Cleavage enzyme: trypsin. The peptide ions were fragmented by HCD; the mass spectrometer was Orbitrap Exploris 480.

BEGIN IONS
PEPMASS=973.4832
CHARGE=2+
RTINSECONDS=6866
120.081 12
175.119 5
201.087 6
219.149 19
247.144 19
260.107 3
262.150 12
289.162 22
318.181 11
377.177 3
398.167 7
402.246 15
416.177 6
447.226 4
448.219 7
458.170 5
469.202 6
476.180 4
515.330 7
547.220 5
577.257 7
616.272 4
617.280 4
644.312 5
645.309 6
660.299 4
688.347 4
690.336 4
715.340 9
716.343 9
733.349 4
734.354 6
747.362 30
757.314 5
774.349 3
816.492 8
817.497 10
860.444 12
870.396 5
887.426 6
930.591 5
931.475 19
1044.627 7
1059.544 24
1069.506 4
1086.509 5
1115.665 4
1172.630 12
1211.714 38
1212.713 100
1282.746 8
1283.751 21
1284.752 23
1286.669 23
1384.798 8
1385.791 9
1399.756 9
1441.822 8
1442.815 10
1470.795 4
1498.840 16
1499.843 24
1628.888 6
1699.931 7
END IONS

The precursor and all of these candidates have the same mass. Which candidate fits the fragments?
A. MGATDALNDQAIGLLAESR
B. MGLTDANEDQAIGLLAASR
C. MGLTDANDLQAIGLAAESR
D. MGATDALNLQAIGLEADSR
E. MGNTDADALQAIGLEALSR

D.

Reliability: firm
Annotated peaks:
ion	m/z
y1+ +R	175.119
y2+ +S	262.150
y3+ +D	377.177
y4+ +A	448.219
y5+ +E	577.257
y6+ +L	690.336
y7+ +G	747.362
y8+ +I	860.444
y9+ +A	931.475
y10+ +Q	1059.544
y11+ +L	1172.630
y12+ +N	1286.669
y13+ +L	1399.756
y14+ +A	1470.795
b3+ +MGA	260.107
b5+ +TD	476.180
b6+ +A	547.220
b7+ +L	660.299
b8+ +N	774.349
b9+ +L	887.426
b11+ +QA	1086.509
b5-H2O+	458.170
b8-NH3+	757.314
b9-NH3+	870.396
b11-NH3+	1069.506
Probably co-isolated: FVAEGGTAPANLSTLIIGGR (2+), giving b2+ 247.144, y3+ 289.162, b3+ 318.181, y4+ 402.246, b4+ 447.226, y5+ 515.330, b8+ 733.349, y8+ 816.492, y12+ 1211.714, y13+ 1282.746